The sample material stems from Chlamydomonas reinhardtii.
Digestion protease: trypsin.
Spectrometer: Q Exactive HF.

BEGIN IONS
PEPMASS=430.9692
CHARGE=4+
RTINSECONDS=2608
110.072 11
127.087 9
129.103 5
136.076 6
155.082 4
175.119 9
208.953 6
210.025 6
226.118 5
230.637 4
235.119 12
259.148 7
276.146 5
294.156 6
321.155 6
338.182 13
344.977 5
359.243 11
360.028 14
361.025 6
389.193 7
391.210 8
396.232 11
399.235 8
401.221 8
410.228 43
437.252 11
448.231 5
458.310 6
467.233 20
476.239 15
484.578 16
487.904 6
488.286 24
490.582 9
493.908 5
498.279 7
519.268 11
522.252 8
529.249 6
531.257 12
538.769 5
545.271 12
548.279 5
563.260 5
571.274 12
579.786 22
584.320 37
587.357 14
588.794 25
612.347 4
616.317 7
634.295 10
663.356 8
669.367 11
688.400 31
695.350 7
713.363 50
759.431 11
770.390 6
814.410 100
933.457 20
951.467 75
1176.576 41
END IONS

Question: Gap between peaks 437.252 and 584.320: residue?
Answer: Here the gap is 147.068, a match for phenylalanine (F) with its residue mass of 147.068.

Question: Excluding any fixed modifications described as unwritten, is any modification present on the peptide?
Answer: No modifications to list.

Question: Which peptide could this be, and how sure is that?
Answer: GPPHGVPQHTEFVYR (99%)

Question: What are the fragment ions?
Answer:
110.072 → imm. H
127.087 → a2
136.076 → imm. Y
155.082 → b2
175.119 → y1
226.118 → internal PQ
235.119 → internal PH
294.156 → internal HGV
321.155 → y2-NH3
338.182 → y2
389.193 → b4
391.210 → internal PHGV
437.252 → y3
467.233 → y7-H2O^2+
476.239 → y7^2+
490.582 → y12^3+
531.257 → y8-H2O^2+
579.786 → y9-H2O^2+
584.320 → y4
588.794 → y9^2+
616.317 → internal PHGVPQ
634.295 → b12-NH3^2+
695.350 → y5-H2O
713.363 → y5
770.390 → b8
814.410 → y6
933.457 → y7-H2O
951.467 → y7
1176.576 → y9

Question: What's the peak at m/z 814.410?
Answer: The ion y6 accounts for m/z 814.410: the last 6 residues (TEFVYR), charge 1+.

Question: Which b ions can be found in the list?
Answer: b2, b4 and b8.

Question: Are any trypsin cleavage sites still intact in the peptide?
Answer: None.

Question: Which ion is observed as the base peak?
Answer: What appears at m/z 814.410 is y6, namely the last 6 residues (TEFVYR), charge 1+.